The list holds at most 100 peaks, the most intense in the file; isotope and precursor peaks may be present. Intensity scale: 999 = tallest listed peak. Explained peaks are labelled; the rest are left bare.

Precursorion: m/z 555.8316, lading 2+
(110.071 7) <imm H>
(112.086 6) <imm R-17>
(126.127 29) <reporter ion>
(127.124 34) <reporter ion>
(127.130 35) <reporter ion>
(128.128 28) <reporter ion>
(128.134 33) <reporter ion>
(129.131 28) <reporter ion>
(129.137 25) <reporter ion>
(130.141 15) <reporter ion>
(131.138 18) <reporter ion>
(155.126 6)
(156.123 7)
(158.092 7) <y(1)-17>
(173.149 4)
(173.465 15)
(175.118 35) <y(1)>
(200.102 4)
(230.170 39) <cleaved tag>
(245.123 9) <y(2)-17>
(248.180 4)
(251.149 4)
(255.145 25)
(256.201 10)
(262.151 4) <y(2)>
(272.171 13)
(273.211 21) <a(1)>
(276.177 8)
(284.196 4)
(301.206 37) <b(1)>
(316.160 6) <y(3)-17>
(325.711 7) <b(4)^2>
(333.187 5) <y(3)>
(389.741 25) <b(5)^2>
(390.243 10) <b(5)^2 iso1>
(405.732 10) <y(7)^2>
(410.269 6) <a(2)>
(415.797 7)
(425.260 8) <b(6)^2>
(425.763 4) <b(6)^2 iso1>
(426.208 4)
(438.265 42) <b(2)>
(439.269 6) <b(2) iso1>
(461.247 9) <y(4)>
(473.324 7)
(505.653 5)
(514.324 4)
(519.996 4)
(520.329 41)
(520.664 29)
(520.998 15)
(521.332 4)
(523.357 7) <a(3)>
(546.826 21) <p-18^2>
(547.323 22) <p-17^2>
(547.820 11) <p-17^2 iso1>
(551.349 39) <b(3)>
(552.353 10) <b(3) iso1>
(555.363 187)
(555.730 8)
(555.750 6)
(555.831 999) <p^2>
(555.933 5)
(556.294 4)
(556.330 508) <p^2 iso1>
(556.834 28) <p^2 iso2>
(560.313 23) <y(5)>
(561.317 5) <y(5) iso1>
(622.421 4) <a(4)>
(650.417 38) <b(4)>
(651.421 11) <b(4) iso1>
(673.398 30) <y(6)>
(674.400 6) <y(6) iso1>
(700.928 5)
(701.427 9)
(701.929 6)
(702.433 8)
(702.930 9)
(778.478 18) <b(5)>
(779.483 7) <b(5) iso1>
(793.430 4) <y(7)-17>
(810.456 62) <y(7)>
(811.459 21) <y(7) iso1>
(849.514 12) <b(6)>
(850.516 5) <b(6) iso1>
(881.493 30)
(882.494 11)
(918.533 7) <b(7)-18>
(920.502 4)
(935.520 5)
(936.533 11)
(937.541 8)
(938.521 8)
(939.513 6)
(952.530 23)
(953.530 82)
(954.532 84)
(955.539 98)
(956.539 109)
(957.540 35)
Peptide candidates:
#1 (tmt)-AHLVQASR - 99%
PTMs: a TMT 6/10/11-plex tag on the N-terminus
Calculated monoisotopic mass: 1109.6508 Da
Precursor error: -2.0 ppm
Share of listed intensity explained: 71%
Bond coverage: 7 of 7
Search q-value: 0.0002
Protein: Endocytosis protein 3 (CTHT_0038390, G0S8K3)
Species: Chaetomium thermophilum
Order not fixed by the main ion series: none

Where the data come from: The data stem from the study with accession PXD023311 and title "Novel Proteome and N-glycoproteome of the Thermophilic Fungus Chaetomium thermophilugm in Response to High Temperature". The sample comes from Thermochaetoides thermophila. Sample details: strain: CGMCC 3.17990; material: mycelium; medium: CCM medium; time: 3 days growth; temperature: 30, 50 and 55 °C mixed in one TMT set; fraction: 3. The proteins had been digested by trypsin. Acquired on Q Exactive Plus with HCD.